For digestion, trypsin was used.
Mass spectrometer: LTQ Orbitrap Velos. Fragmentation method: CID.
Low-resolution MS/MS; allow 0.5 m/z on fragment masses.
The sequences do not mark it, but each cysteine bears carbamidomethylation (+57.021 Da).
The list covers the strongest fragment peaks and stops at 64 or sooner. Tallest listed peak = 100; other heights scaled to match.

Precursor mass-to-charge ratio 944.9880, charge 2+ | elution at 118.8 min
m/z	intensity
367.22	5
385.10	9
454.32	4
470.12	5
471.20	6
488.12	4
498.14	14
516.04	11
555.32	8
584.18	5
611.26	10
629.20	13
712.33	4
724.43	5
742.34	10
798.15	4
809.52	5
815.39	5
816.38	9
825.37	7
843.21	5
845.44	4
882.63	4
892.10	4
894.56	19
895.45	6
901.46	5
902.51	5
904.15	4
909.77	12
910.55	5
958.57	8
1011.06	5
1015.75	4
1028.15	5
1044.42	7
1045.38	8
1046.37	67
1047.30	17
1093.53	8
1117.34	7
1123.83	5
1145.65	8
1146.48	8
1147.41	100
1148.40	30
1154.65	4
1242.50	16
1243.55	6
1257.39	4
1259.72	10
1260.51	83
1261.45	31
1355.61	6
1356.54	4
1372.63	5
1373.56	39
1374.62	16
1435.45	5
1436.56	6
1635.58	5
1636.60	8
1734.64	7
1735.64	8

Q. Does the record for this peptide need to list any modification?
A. Yes, the peptide carries a heavy SILAC label on K17.

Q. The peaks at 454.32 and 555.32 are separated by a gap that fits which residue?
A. gap=101.00; residue=threonine (T); residue mass=101.05

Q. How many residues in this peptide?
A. The peptide has 17 residues.

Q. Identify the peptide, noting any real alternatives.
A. EASDIILTDDNFTSIVK[Label:13C(6)15N(2)] (99%)

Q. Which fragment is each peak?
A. 367.22 = y3 | 385.10 = b4-H2O | 454.32 = y4 | 488.12 = a5 | 498.14 = b5-H2O | 516.04 = b5 | 555.32 = y5 | 611.26 = b6-H2O | 629.20 = b6 | 742.34 = b7 | 815.39 = a8 | 816.38 = y7 | 825.37 = b8-H2O | 843.21 = b8 | 1045.38 = a10 | 1046.37 = y9 | 1047.30 = y9+i | 1147.41 = y10 | 1148.40 = y10+i | 1242.50 = y11-H2O | 1260.51 = y11 | 1261.45 = y11+i | 1355.61 = y12-H2O | 1373.56 = y12 | 1374.62 = y12+i | 1435.45 = b13 | 1635.58 = b15 | 1734.64 = b16 | 1735.64 = b16+i

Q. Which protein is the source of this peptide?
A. Plasma membrane calcium-transporting ATPase 3 (ATP2B3, Q16720), residues 821 to 837 (shared; other genes: 2).

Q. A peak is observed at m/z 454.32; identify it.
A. The peak at m/z 454.32 belongs to y4, i.e. the last 4 residues (SIVK), charge 1+.

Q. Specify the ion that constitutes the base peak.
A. m/z: 1147.41 | Ion: y10 | Description: the last 10 residues (TDDNFTSIVK), charge 1+

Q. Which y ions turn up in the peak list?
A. y3, y4, y5, y7, y9, y10, y11 and y12.